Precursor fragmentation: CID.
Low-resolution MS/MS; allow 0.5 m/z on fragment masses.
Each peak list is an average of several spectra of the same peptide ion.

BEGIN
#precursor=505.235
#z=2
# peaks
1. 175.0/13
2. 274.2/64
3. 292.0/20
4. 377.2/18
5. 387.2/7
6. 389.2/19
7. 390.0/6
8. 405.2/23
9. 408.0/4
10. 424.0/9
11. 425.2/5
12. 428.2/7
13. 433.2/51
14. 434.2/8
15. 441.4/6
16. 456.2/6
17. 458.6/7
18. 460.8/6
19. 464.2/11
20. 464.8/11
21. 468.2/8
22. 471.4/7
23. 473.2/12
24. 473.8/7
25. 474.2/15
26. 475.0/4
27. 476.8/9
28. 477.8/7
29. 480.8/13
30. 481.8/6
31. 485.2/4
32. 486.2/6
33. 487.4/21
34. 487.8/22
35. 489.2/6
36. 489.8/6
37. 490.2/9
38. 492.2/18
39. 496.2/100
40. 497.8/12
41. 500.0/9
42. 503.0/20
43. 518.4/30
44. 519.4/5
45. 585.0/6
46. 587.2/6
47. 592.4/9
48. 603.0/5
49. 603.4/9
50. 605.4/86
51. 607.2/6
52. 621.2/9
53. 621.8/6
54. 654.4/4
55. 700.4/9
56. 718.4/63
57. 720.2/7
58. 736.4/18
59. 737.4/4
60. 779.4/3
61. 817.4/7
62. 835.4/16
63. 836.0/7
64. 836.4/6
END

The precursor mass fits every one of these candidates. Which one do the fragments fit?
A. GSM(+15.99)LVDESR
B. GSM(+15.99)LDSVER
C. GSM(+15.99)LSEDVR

Chosen: C (GSM(+15.99)LSEDVR). The number of matched b and y ions is 8 for A, 10 for B and 14 for C.

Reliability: 99%
Peak identities:
ion	m/z
y1+	175.0
y2+	274.2
b3+	292.0
a4+	377.2
b4-H2O+	387.2
y3+	389.2
b4+	405.2
y7++	433.2
a5+	464.2
b5-H2O+	474.2
y8++	476.8
b5+	492.2
prec-H2O++	496.2
y4+	518.4
y4+ iso1	519.4
y5-H2O+	587.2
y5+	605.4
b6+	621.2
y6-H2O+	700.4
y6+	718.4
b7+	736.4
b7+ iso1	737.4
b8-H2O+	817.4
b8+	835.4